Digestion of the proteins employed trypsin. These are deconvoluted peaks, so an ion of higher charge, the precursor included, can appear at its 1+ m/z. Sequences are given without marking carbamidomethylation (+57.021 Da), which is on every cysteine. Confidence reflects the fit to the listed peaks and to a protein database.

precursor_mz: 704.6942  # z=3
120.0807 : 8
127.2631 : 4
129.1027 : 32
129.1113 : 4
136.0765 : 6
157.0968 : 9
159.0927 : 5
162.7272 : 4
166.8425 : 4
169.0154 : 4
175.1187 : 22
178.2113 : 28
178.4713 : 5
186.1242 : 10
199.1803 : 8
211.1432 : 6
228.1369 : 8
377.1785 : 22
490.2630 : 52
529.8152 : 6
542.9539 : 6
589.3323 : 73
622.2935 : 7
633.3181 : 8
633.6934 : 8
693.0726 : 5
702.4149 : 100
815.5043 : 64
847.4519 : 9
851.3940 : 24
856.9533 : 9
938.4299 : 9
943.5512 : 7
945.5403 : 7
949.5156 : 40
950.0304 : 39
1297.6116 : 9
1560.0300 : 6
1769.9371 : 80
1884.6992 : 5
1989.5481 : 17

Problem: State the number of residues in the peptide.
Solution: The peptide is 21 residues long.

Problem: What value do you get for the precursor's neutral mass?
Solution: By the relation M = (m/z − 1.00728) × 3, M is 2111.061 Da.

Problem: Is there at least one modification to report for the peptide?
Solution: Yes, the peptide bears carbamylation on the N-terminus.

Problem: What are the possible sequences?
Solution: [+43.0058]-IAADAHSAASSGSQLLVLSDR
Reliability: good, 85%
Could also be: other - speculative, 15%

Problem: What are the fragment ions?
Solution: a1 (129.1027), b1 (157.0968), y1 (175.1187), b2 (228.1369), y3 (377.1785), y4 (490.2630), y5 (589.3323), b6 (622.2935), y6 (702.4149), y7 (815.5043), b9 (851.3940), b10 (938.4299), y8 (943.5512)

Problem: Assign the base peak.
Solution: Peak at m/z 702.4149, assigned y6: the last 6 residues (LVLSDR), charge 1+.

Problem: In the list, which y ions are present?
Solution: y1, y3, y4, y5, y6, y7 and y8.